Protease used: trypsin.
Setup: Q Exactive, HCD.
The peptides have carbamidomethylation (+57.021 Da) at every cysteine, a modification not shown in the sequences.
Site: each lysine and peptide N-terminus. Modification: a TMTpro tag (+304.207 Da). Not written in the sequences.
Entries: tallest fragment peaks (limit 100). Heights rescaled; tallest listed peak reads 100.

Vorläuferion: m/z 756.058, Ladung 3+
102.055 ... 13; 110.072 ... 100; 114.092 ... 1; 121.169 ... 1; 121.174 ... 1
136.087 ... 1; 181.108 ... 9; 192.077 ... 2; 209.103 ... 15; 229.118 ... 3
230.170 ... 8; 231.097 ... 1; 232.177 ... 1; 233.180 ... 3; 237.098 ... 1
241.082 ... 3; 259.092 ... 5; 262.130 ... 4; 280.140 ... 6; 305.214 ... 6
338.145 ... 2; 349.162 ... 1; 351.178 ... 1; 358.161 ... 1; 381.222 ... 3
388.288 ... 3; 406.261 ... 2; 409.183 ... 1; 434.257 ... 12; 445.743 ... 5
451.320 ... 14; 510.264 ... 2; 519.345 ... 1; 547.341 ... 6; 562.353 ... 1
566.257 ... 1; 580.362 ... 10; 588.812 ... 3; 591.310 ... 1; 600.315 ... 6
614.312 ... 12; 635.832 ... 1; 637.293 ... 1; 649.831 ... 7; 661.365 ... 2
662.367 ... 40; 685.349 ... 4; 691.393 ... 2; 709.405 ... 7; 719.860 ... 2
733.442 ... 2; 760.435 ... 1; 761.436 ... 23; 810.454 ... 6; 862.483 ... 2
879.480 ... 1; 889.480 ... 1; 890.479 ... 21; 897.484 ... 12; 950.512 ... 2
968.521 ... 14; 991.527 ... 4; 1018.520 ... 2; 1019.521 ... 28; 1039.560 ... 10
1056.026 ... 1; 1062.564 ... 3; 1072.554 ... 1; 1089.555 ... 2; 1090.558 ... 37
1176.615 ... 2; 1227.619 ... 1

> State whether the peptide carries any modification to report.
No modification to report.

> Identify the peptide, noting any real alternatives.
  ELDVEEAHAASTEEK [0.99]

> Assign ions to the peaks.
102.055 imm(E); 110.072 imm(H); 181.108 internal AH-CO; 209.103 internal AH; 229.118 internal LD; 231.097 internal TE; 241.082 internal EE-H2O; 259.092 internal EE; 280.140 internal AHA; 305.214 cleaved tag; 338.145 internal EAH; 351.178 internal AHAA; 358.161 internal VEE; 406.261 a1; 409.183 internal EAHA; 434.257 b1; 451.320 y1; 519.345 a2; 547.341 b2; 562.353 y2-H2O; 580.362 y2; 588.812 y8^2; 614.312 b8^2; 649.831 b9^2; 662.367 b3; 685.349 b10^2; 691.393 y3-H2O; 709.405 y3; 719.860 b11-H2O^2; 733.442 a4; 761.436 b4; 810.454 y4; 862.483 a5; 879.480 y5-H2O; 890.479 b5; 897.484 y5; 950.512 y6-H2O; 968.521 y6; 991.527 a6; 1019.521 b6; 1039.560 y7; 1062.564 a7; 1072.554 b7-H2O; 1090.558 b7; 1176.615 y8; 1227.619 b8

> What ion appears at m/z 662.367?
The peak at m/z 662.367 is assigned to b3, which represents the first 3 residues (ELD), charge 1+.